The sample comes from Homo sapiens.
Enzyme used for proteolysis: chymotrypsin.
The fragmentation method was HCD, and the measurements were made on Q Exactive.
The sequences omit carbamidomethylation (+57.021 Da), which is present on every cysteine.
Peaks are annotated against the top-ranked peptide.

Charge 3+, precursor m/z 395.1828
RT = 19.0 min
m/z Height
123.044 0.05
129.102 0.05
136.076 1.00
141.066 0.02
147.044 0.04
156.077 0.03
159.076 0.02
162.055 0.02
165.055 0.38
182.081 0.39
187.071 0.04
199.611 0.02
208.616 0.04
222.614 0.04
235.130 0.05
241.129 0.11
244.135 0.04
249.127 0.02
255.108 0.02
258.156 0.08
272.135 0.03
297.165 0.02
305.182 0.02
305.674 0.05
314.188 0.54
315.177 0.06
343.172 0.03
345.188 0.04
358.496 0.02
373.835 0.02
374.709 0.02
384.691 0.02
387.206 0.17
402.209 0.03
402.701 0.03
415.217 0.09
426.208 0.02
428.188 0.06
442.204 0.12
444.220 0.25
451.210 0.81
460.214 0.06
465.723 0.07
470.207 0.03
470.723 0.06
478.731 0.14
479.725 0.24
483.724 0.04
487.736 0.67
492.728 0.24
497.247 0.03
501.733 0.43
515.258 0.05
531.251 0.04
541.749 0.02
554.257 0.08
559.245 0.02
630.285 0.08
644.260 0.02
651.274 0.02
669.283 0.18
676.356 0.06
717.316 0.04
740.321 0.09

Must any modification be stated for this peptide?
Nope.

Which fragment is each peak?
y1	182.08
y4	554.26
y5	669.28
y6	740.32
y9(2+)	541.75
b2	258.16
b3	315.18
b4	444.22
b4(2+)	222.61
b5	515.26
b6	630.29
b8(2+)	451.21
b9(2+)	501.73
y5-H2O	651.27
b2-NH3	241.13
b3-H2O	297.17
b4-H2O	426.21
b5-H2O	497.25
b5-H2O(2+)	249.13
b7-H2O(2+)	384.69
b8-H2O(2+)	442.20
b9-H2O(2+)	492.73
int GE-CO	159.08
int GE	187.07
int DR	272.14
int RGE	343.17
imm. Y	136.08

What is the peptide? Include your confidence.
{"TRGEADRDTY": "firm"}

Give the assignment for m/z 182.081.
m/z 182.081 is identified as y1, representing the last residue (Y), charge 1+.